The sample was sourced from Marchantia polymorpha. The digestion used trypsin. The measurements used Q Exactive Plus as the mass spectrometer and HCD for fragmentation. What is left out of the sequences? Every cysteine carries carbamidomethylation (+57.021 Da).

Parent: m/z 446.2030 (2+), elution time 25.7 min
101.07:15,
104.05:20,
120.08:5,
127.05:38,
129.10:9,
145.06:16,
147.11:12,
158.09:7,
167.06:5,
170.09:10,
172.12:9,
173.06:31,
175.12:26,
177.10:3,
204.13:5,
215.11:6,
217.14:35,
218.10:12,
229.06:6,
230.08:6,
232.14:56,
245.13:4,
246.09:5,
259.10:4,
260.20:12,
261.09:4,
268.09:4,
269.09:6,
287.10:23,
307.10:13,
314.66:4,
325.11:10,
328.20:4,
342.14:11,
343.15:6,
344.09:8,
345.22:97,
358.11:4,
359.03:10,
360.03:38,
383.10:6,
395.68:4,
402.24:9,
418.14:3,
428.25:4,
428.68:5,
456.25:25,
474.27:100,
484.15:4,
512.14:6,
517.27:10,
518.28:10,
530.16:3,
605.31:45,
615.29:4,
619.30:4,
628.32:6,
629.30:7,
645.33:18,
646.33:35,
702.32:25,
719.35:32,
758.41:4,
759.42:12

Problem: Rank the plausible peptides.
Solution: GDNMELGR [99%]

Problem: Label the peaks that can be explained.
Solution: {"immonium M": 104.05, "a2": 145.06, "y1-NH3": 158.09, "b2": 173.06, "y1": 175.12, "y2-NH3": 215.11, "internal NM-CO": 218.10, "internal DN": 230.08, "y2": 232.14, "internal NM": 246.09, "a3": 259.10, "internal ME": 261.09, "b3-H2O": 269.09, "b3": 287.10, "y3-NH3": 328.20, "y3": 345.22, "b4": 418.14, "y4-H2O": 456.25, "y4": 474.27, "b5-NH3": 530.16, "y5": 605.31, "y6-NH3": 702.32, "y6": 719.35}

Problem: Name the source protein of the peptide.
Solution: Sucrose-phosphate synthase (Mp_3g02650, A0AAF6AWS0), residues 200 to 207 (not unique: other genes encoding it, 1).

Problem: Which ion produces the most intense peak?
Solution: m/z 474.27: y4, the last 4 residues (ELGR), charge 1+.

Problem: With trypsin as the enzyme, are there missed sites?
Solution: Zero.

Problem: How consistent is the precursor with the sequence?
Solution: Theoretical m/z 446.2031; mass error -0.2 ppm.